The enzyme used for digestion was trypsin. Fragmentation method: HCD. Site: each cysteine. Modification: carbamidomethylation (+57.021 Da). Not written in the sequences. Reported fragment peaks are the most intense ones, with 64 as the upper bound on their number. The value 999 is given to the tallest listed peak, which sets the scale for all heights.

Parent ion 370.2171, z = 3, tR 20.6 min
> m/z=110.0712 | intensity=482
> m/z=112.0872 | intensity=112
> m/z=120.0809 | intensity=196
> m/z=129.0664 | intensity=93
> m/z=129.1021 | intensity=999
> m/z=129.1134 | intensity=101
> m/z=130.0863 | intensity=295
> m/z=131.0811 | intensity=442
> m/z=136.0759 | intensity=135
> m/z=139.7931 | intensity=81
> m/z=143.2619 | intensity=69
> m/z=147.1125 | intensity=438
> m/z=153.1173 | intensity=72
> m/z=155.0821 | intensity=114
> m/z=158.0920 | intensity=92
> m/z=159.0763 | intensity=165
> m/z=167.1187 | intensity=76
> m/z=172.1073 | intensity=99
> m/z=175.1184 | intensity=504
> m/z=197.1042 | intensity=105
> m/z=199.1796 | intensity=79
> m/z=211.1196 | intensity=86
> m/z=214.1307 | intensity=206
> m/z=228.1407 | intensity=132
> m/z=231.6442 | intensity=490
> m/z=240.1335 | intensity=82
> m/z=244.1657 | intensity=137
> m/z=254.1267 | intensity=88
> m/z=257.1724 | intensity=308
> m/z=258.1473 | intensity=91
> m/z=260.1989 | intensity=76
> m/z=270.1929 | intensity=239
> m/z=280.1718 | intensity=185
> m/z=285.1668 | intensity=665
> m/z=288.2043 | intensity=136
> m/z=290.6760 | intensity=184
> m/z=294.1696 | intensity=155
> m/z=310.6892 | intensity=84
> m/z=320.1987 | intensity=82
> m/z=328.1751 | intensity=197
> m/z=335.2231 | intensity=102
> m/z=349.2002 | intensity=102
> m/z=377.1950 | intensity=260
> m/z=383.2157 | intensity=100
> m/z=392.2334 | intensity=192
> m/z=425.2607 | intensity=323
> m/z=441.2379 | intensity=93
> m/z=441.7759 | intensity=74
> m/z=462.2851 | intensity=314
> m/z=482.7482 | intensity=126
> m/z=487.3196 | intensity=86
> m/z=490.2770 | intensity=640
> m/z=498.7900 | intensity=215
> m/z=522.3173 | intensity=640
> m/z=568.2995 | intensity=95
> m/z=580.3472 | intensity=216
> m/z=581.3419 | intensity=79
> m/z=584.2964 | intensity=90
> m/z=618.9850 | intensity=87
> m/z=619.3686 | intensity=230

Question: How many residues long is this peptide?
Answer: A total of 9 residues.

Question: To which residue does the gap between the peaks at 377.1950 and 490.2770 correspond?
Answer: Delta = 113.0820; match: leucine or isoleucine (L/I) (residue mass 113.0841).

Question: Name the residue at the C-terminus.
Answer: Arginine, R.

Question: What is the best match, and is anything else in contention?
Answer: GRYIPPHLR
Match probability: 99%

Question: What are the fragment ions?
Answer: 110.07 = imm. H, 112.09 = imm. R-NH3, 129.11 = imm. R, 136.08 = imm. Y, 158.09 = y1-NH3+, 175.12 = y1+, 197.10 = b2-NH3+, 214.13 = b2+, 270.19 = y2-H2O+, 285.17 = b5-H2O++, 288.20 = y2+, 294.17 = b5++, 349.20 = a3+, 377.20 = b3+, 425.26 = y3+, 462.29 = a4+, 490.28 = b4+, 522.32 = y4+, 619.37 = y5+